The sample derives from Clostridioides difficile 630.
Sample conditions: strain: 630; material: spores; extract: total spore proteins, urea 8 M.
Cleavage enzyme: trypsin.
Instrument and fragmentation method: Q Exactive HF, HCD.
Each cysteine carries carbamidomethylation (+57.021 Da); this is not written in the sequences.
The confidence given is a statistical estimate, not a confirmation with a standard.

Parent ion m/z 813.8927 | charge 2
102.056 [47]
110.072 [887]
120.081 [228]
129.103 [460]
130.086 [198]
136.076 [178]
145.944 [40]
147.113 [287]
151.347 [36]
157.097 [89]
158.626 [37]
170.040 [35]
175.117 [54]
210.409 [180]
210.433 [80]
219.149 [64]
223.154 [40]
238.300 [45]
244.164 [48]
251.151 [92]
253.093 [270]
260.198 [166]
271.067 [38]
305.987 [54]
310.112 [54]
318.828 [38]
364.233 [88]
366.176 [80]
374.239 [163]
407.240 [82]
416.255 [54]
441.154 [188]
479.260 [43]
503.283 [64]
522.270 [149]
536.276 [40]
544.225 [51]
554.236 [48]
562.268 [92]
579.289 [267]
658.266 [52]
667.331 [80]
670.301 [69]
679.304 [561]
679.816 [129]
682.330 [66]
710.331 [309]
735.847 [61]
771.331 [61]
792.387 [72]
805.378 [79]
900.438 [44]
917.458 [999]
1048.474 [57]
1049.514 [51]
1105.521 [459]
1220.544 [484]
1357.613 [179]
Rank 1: [Carbamyl]-LLHDGMPSTEENLK (prob. 85%)
Theoretical neutral mass: 1625.7719 Da; Share of listed intensity explained: 77%; Bond coverage: 10 of 13; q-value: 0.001; Protein: Rubrerythrin (rbr, Q18A24); Observed mass: 1625.771 Da
Fragment ions:
  147.113 y1
  260.198 y2
  374.239 y3
  503.283 y4
  917.458 y8
  1105.521 y10
  1220.544 y11
  1357.613 y12
  679.304 y12^2
  735.847 y13^2
  157.097 b1
  407.240 b3
  522.270 b4
  579.289 b5
  710.331 b6
  130.086 y1-NH3
  900.438 y8-NH3
  670.301 y12-H2O^2
  129.103 a1
  682.330 a6
  805.378 p-NH3^2
  223.154 int. LH-CO
  251.151 int. LH
  253.093 int. HD
  366.176 int. LHD
  441.154 int. HDGM
  544.225 int. PSTEE
  658.266 int. PSTEEN
  102.056 immonium E
  110.072 immonium H